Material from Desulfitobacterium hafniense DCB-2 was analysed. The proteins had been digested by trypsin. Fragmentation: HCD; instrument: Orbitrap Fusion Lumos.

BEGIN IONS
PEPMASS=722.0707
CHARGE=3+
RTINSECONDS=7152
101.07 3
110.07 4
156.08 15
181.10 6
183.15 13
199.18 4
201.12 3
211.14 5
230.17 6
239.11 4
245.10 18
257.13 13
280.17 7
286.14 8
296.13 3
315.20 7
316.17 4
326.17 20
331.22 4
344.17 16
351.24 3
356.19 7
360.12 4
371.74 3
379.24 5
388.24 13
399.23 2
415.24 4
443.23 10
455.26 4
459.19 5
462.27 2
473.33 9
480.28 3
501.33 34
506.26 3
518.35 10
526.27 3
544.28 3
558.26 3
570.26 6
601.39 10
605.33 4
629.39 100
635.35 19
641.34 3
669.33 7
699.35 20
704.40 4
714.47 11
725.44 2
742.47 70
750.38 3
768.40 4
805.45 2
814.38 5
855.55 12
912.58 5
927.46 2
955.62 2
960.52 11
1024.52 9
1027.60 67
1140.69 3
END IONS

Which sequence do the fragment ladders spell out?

Precursor m/z 722.0707, charge 3+, neutral mass 2163.190 Da.

y series, read from the C-terminus, starting from water plus a proton (19.018):
y1 156.08: +137.06 = H
y2 257.13: +101.05 = T
y3 356.19: +99.06 = V
y4 455.26: +99.07 = V
y6 699.35: +244.09 = tentatively M(+15.99) + P, order unknown
y7 814.38: +115.03 = D
y8 927.46: +113.08 = L/I
y9 1024.52: +97.06 = P
Difference between MH+ and the last y ion: 1139.68 = a stretch of undetermined residues

b series, read from the N-terminus, starting from a proton (1.007):
b1 331.22: +330.21 = T with the terminal +229.16
b2 388.24: +57.02 = G
b3 501.33: +113.09 = L/I
b4 629.39: +128.06 = Q
b5 742.47: +113.08 = L/I
b6 855.55: +113.08 = L/I
b7 912.58: +57.03 = G
b8 1027.60: +115.02 = D
b9 1140.69: +113.09 = L/I

From these steps alone: [+229.1629]-TGLQLLGDLPLD[244.09 Da]VVTH. L stands for leucine or isoleucine, which have the same mass.

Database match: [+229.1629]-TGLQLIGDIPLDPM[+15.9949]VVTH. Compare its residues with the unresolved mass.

Gap 244.09 -> PM[+15.9949] (244.088)
Calculated mass 2163.181 Da; observed 2163.190 Da.

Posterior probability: 85%
Other candidates: [+229.1629]-TGLQLIGDIPLDP[+15.9949]MVVTH [10%]
Peak identities (best match):
m/z 156.08: y1
m/z 257.13: y2
m/z 356.19: y3
m/z 455.26: y4
m/z 699.35: y6
m/z 814.38: y7
m/z 927.46: y8
m/z 1024.52: y9
m/z 331.22: b1
m/z 388.24: b2
m/z 501.33: b3
m/z 629.39: b4
m/z 742.47: b5
m/z 855.55: b6
m/z 912.58: b7
m/z 1027.60: b8
m/z 1140.69: b9
m/z 239.11: y2-18
m/z 635.35: y6-64
m/z 750.38: y7-64
m/z 960.52: y9-64
m/z 725.44: b5-17
m/z 473.33: a3
m/z 601.39: a4
m/z 714.47: a5
m/z 183.15: internal IP-28
m/z 201.12: internal VT
m/z 211.14: internal IP
m/z 245.10: internal PM[+15.9949]
m/z 286.14: internal IGD
m/z 326.17: internal DIP
m/z 344.17: internal PM[+15.9949]V
m/z 360.12: internal DPM[+15.9949]
m/z 399.23: internal LIGD
m/z 443.23: internal PM[+15.9949]VV
m/z 459.19: internal DPM[+15.9949]V
m/z 544.28: internal PM[+15.9949]VVT
m/z 570.26: internal PLDPM[+15.9949]
m/z 669.33: internal PLDPM[+15.9949]V
m/z 101.07: imm(Q)
m/z 110.07: imm(H)
m/z 230.17: tag ion